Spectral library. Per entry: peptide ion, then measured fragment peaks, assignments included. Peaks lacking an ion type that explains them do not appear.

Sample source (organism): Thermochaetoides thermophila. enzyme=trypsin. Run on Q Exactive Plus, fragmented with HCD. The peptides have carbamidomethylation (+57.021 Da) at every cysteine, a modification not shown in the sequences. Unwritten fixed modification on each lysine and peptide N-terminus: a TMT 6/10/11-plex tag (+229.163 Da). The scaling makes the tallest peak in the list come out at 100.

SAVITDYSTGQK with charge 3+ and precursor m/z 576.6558
136.075 54 imm(Y)
159.076 3 int(TG)
171.076 4 int(ST-H2O)
189.087 3 int(ST)
217.081 7 int(TD)
230.170 13 tag ion
244.156 4 y2-NH3^2
251.102 7 int(YS)
252.670 3 y2^2
322.699 3 y4-H2O^2
376.274 37 y1
388.238 9 b2
459.311 4 a3
487.306 65 b3
504.333 22 y2
544.328 7 y3-NH3
561.354 58 y3
600.390 41 b4
662.402 27 y4
683.427 5 b5-H2O
701.438 15 b5
749.434 24 y5
798.457 4 b6-H2O
816.465 100 b6
912.499 3 y6
951.534 4 a7
979.528 11 b7
1048.549 8 b8-H2O
1066.562 4 b8
Probability correct: 99%

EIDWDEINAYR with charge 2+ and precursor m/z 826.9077
136.075 14 imm(Y)
175.118 47 y1
230.169 41 tag ion
321.154 18 y2-NH3
331.217 21 a1
359.211 57 b1
472.297 20 b2
587.322 92 b3
636.344 27 y5
765.386 76 y6
773.401 15 b4
817.899 22 p-H2O^2
880.415 17 y7
888.427 74 b5
1017.470 80 b6
1066.491 100 y8
1130.549 23 b7
1181.520 27 y9
1244.593 19 b8
1294.602 37 y10
1315.626 19 b9
Probability correct: 99%

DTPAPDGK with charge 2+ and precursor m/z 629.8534
230.170 32 tag ion
323.191 6 y4^2
345.196 53 b1
376.274 6 y1
418.249 27 a2
433.296 100 y2
446.244 59 b2
548.324 5 y3
586.339 12 a4
614.334 39 b4
620.850 29 p-H2O^2
645.375 74 y4
716.414 15 y5
813.466 90 y6
826.413 74 b6
883.435 4 b7
914.513 38 y7
Probability correct: 99%

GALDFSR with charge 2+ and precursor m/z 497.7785
112.087 5 imm(R-NH3)
120.081 14 imm(F)
158.092 13 y1-NH3
175.119 30 y1
230.170 19 tag ion
235.107 3 int(FS)
245.124 10 y2-NH3
262.150 3 y2
330.233 6 a2
358.228 20 b2
391.208 4 y3-H2O
392.190 5 y3-NH3
409.218 67 y3
471.312 10 b3
488.773 11 p-H2O^2
507.217 3 y4-NH3
524.245 5 y4
586.339 100 b4
637.329 12 y5
705.412 5 a5
733.407 22 b5
792.445 5 a6
802.434 3 b6-H2O
820.444 12 b6
Probability correct: 99%